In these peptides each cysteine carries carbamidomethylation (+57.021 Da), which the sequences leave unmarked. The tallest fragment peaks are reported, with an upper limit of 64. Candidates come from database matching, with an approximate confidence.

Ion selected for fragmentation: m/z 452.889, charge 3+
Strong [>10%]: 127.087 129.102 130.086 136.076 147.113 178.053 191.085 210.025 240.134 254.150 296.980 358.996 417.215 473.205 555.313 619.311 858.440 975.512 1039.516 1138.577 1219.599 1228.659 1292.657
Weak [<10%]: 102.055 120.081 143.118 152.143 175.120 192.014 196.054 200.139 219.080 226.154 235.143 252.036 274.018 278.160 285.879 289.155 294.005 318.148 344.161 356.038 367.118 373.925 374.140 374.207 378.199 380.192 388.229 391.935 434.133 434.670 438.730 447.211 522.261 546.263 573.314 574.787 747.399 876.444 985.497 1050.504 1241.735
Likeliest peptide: M[+15.9949]AVYEKPEM[+15.9949]VK (confidence 99%)
Calculated mass: 1355.6465 Da | Explained intensity: 58% | Backbone bonds with an ion: 7 of 10 | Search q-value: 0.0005 | Protein match: Protein involved in polysaccharide export, contains SLBB domain of the beta-grasp fold (SAMN05444388_103343, A0A1M5L632) | Species: Flavobacterium johnsoniae
Labelled peaks: 619.31 y_5, 129.10 y_1-18, 1039.52 y_8, 136.08 imm. Y, 147.11 y_1, 191.09 a_2, 555.31 y_5-64, 130.09 y_1-17, 254.15 b_3-64, 1138.58 y_9, 473.21 int PEM[+15.9949]V, 858.44 y_7-18, 417.22 b_4-64, 975.51 y_8-64, 374.21 y_6^2+, 219.08 b_2, 318.15 b_3, 374.14 int PEM[+15.9949], 522.26 y_4, 747.40 y_6, 102.06 imm. E, 876.44 y_7, 447.21 p-17^3+, 438.73 y_7^2+

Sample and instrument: Source species: Flavobacterium johnsoniae. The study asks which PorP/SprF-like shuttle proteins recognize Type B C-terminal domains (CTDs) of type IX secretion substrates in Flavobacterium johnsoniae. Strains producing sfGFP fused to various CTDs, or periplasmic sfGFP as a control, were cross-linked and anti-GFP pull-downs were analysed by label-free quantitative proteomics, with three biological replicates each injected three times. Conditions of this sample: strain: CJ1827 (streptomycin-resistant derivative of ATCC 17061); material: cell lysate; medium: Casitone Yeast Extract (CYE); extract: anti-GFP co-immunoprecipitation after DSSO cross-linking. The proteins were cleaved with trypsin. MS/MS acquired on Q Exactive Plus. Fragments with a clear isotope pattern were recalculated as singly charged ions.